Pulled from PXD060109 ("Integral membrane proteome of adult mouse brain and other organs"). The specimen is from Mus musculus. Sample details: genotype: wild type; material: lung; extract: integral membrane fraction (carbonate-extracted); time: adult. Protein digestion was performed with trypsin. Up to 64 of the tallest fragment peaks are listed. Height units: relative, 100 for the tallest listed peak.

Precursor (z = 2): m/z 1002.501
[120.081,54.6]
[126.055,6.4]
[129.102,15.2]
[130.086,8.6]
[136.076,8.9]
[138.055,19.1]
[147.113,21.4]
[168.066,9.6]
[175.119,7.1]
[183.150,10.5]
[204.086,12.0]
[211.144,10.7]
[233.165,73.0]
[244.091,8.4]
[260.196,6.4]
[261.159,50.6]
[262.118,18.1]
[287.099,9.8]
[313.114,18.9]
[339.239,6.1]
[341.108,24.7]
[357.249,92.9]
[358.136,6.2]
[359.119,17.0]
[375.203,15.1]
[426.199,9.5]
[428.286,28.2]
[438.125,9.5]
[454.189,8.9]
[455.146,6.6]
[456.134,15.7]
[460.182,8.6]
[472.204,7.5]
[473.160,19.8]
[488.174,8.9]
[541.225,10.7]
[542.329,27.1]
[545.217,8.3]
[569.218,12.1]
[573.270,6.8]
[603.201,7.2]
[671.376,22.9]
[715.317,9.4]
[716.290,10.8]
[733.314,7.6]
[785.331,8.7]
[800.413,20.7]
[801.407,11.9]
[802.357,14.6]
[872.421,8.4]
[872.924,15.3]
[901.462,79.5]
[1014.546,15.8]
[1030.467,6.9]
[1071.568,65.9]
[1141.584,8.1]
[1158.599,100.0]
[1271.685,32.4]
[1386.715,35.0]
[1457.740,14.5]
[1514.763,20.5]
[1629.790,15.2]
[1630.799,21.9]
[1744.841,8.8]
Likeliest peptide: IFNS[+27.9949]GADLSGITEENAPLK
Confidence: 90%
Could also be: none
PTMs: formylation on S4
Calculated mass: 2002.9848 Da
Backbone bonds with an ion: 17 of 18
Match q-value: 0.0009
Protein's organism: Mus musculus
Observed mass: 2002.987 Da
Order not fixed by the main ion series: I1-F2
Identified fragments: 120.081 Imm-F, 129.102 y1-H2O, 130.086 y1-NH3, 147.113 y1, 183.150 internal-PL-CO, 211.144 internal-PL, 233.165 a2, 244.091 internal-EN, 260.196 y2, 261.159 b2, 262.118 internal-FN, 287.099 internal-NS[+27.9949]G, 339.239 y3-H2O, 357.249 y3, 358.136 internal-NS[+27.9949]GA, 359.119 internal-S[+27.9949]GAD, 375.203 b3, 428.286 y4, 542.329 y5, 671.376 y6, 716.290 b7-NH3, 733.314 b7, 800.413 y7, 872.421 y17++, 872.924 y17++ isotope, 901.462 y8, 1014.546 y9, 1071.568 y10, 1158.599 y11, 1271.685 y12, 1386.715 y13, 1457.740 y14, 1514.763 y15, 1629.790 y16, 1630.799 y16 isotope